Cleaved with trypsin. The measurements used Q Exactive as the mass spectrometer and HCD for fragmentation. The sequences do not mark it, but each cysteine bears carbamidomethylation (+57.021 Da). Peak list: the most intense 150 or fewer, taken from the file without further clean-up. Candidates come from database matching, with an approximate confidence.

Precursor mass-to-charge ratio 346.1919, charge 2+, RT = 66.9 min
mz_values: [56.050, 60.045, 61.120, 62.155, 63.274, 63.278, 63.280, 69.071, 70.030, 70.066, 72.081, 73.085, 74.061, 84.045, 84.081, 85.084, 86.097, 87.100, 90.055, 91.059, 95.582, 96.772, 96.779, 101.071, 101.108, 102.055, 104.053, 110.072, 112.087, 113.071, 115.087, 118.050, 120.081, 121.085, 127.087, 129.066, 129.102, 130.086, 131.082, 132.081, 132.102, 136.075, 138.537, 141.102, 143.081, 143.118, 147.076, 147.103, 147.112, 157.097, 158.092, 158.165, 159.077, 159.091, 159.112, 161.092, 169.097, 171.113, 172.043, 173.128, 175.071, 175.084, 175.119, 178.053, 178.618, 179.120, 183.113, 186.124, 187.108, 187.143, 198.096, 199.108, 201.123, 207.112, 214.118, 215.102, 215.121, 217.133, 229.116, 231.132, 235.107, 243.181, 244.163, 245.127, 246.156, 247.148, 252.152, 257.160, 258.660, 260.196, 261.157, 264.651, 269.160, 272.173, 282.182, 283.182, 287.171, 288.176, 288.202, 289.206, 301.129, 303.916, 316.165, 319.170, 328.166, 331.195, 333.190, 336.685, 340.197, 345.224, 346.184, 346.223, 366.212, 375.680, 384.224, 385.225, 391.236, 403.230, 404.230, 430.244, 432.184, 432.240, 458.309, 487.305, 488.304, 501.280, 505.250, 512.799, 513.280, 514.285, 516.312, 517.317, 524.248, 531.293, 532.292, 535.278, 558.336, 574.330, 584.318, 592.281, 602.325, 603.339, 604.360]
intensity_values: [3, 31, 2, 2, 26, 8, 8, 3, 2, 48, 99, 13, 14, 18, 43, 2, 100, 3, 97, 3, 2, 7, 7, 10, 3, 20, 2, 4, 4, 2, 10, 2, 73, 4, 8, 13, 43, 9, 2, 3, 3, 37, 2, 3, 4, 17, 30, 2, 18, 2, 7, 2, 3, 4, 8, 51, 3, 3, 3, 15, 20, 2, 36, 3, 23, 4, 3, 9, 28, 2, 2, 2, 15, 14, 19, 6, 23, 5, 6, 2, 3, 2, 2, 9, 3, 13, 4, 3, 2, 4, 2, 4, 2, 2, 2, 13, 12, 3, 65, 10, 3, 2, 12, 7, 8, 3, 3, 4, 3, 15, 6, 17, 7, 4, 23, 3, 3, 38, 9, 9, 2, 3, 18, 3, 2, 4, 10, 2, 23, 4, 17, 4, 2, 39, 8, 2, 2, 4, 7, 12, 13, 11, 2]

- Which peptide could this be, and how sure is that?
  {"KGTPFAA": 0.95}

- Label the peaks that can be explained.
  90.06,y1
161.09,y2
186.12,b2
287.17,b3
384.22,b4
531.29,b5
602.33,b6
143.08,y2-18
169.10,b2-17
269.16,b3-18
366.21,b4-18
513.28,b5-18
584.32,b6-18
101.11,a1
574.33,a6
316.17,internal PFA
70.07,Imm-P
74.06,Imm-T
84.08,Imm-K-17
120.08,Imm-F
85.08,Imm-K-17 13C
91.06,y1 13C
121.09,Imm-F 13C
288.18,b3 13C
385.23,b4 13C
514.29,b5-18 13C
532.29,b5 13C

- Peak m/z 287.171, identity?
  The ion b3 gives the peak at m/z 287.171; it corresponds to the first 3 residues (KGT), charge 1+.

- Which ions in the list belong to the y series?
  y1 and y2.